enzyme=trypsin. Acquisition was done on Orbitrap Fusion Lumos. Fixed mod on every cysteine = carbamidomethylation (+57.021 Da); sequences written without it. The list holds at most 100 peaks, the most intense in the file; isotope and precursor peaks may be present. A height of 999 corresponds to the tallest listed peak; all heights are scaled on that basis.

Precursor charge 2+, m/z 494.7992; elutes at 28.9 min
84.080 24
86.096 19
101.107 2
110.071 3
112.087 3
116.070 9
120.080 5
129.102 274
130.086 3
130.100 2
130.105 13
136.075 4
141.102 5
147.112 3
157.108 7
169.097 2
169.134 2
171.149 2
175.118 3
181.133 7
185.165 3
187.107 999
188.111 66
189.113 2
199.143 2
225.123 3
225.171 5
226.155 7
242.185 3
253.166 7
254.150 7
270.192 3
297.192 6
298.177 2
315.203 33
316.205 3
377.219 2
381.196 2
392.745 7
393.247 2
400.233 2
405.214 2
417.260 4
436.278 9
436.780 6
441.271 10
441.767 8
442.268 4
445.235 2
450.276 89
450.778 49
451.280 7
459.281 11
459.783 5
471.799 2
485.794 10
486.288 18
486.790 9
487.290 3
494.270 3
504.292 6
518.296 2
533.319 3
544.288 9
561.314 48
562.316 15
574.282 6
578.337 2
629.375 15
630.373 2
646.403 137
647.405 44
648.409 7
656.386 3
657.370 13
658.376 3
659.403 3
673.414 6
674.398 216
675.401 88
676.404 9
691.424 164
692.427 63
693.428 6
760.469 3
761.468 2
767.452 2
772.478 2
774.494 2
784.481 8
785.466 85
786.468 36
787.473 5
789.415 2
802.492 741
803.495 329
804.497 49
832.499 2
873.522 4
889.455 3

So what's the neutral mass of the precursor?
987.584 Da, found by subtracting 1.00728 from the m/z and multiplying the difference by 2.

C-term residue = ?
A, alanine.

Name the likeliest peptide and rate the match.
- RLFSGLKPA (firm)

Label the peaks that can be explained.
187.107 (y2), 802.492 (b7), 803.495 (b7 isotope), 674.398 (b6), 646.403 (a6), 450.276 (b8 2+), 675.401 (b6 isotope), 785.466 (b7-NH3), 188.111 (y2 isotope), 804.497 (b7 2nd isotope), 450.778 (b8 2+ isotope), 561.314 (b5), 647.405 (a6 isotope), 786.468 (b7-NH3 isotope), 315.203 (y3), 84.080 (K-NH3 immonium), 86.096 (L/I immonium), 486.288 (prec-NH3 2+), 562.316 (b5 isotope), 657.370 (b6-NH3), 441.271 (b8-H2O 2+), 485.794 (prec-H2O 2+), 544.288 (b5-NH3), 486.790 (prec-NH3 2+ isotope), 676.404 (b6 2nd isotope), 784.481 (b7-H2O), 441.767 (b8-NH3 2+), 226.155 (int. KP), 392.745 (b7-H2O 2+), 648.409 (a6 2nd isotope), 451.280 (b8 2+ 2nd isotope), 253.166 (b2-NH3), 504.292 (b4), 297.192 (y3-H2O), 787.473 (b7-NH3 2nd isotope), 120.080 (F immonium), 442.268 (b8-NH3 2+ isotope), 417.260 (b3), 656.386 (b6-H2O), 242.185 (int. LK), 533.319 (a5), 487.290 (prec-NH3 2+ 2nd isotope), 316.205 (y3 isotope), 658.376 (b6-NH3 isotope), 270.192 (b2), 112.087 (R-NH3 immonium), 405.214 (int. LFSG), 774.494 (a7), 400.233 (b3-NH3), 298.177 (y3-NH3), 189.113 (y2 2nd isotope), 101.107 (K immonium), 169.097 (y2-H2O), 832.499 (y8), 393.247 (b7-H2O 2+ isotope)

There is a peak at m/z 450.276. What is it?
m/z 450.276 represents b8 2+, namely the first 8 residues (RLFSGLKP), charge 2+.

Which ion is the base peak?
The peak at m/z 187.107 comes from y2, that is, the last 2 residues (PA), charge 1+.

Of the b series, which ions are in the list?
b2, b3, b4, b5, b6, b7 and b8.

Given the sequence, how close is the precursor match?
Theoretical m/z 494.8006; mass error -2.7 ppm.